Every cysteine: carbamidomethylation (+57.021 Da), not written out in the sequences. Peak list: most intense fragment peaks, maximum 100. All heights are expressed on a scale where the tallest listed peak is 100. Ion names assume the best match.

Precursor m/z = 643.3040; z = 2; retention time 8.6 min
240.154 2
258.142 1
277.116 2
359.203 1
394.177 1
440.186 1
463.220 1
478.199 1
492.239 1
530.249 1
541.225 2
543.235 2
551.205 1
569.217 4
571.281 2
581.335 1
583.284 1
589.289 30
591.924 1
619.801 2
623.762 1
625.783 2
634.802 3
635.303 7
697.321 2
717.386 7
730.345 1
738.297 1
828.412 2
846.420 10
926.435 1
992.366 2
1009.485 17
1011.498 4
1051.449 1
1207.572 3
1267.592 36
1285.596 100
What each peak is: {"y5": 589.289, "y8": 846.420, "y9": 1009.485, "b2": 277.116, "b3": 440.186, "b6": 697.321, "y5-H2O": 571.281, "y8-H2O": 828.412, "precursor-NH3^2+": 634.802, "precursor": 1285.596, "internal SIG": 258.142}
Assignment: (ac)-AYYSIGDVAER, probability 90%
Mods: acetylation on the N-terminus
Theoretical neutral mass: 1284.5986 Da
Precursor error: -4.0 ppm
Explained intensity: 66%
Bond coverage: 3 of 10
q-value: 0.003

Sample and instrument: Proteins were cut into peptides with trypsin. The peptides were measured on timsTOF Pro.